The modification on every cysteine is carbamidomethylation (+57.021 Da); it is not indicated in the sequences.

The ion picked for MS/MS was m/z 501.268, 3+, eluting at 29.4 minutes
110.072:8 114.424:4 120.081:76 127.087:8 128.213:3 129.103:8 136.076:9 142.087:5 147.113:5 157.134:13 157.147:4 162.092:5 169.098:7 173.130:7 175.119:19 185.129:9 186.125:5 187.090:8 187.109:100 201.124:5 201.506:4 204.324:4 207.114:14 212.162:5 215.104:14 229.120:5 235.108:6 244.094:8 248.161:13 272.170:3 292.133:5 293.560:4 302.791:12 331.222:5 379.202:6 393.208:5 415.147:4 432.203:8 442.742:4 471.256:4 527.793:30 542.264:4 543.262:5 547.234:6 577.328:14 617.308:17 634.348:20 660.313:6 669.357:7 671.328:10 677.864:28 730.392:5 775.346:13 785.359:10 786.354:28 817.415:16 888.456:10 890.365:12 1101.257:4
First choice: FSNVGLVHTSERR
Chance of being right: 99%
Competing matches: none
Modifications: none | Chemical formula: C64H104N22O20 | Explained intensity: 34% | Bond coverage: 8 of 12 | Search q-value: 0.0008 | Precursor neutral mass: 1500.782 Da | Stretches of unproven order: G5-L6, H8-E11
Fragment assignments:
mz,ion
110.072,immonium H
120.081,immonium F
175.119,y1
207.114,a2
235.108,b2
331.222,y2
393.208,y6++
442.742,y7++
527.793,y9++
577.328,y10++
634.348,y11++
669.357,y12-NH3++
677.864,y12++
Probably co-isolated: LDDLDCPR (2+, m/z 502.23): b2 229.120, y2 272.170, y3 432.203, y4 547.234, y5 660.313, y6 775.346, y7 890.365

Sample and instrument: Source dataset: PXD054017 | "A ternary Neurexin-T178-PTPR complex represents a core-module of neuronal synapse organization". Species listed for the study: Mus musculus and Rattus norvegicus. The protein sample was treated with trypsin for digestion. Fragment ions were generated by HCD.